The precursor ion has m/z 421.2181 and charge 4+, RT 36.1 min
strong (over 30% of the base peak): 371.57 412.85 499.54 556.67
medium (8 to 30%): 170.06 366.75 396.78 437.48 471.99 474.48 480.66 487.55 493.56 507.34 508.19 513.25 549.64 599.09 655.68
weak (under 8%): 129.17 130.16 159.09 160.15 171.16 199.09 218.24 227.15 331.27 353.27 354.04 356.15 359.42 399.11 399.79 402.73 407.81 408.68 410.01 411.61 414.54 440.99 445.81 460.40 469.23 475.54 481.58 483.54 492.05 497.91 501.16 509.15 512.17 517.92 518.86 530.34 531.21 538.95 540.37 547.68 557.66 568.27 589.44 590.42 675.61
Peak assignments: y(13) 3+ = 499.54; b(8)-H2O 2+ or y(12)-H2O 3+ = 474.48; y(9) 2+ = 549.64; y(9) 3+ = 366.75; y(11) 2+ = 655.68; y(8)-H2O 2+ = 471.99; y(11) 3+ = 437.48; y(8) 2+ or y(12) 3+ = 480.66; y(10) 2+ = 599.09; y(5) = 589.44; y(4) = 460.40; y(2) = 218.24; y(3) = 331.27; y(5) M+1 = 590.42
Candidate peptides: {"WGELVHENKEELAK": 0.99}
Molecular formula: C75H116N20O24; Monoisotopic mass: 1680.8471 Da; Precursor error: -2.3 ppm; Bonds covered: 8 of 13; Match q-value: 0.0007; Residues whose order the peaks leave open: G2-E3, H6-K9, A13-K14

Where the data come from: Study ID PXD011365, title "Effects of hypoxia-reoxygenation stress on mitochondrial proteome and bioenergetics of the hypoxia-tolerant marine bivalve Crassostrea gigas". Species: Magallana gigas. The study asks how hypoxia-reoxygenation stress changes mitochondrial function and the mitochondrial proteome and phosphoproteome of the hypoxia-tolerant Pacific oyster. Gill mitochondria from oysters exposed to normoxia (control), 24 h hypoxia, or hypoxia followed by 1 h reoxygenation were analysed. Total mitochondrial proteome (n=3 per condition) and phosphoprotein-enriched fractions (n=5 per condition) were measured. The sample: material: gill mitochondria. Proteins were subjected to digestion with trypsin. How were the ions fragmented? By CID. Fragment m/z values are accurate only to about 0.5.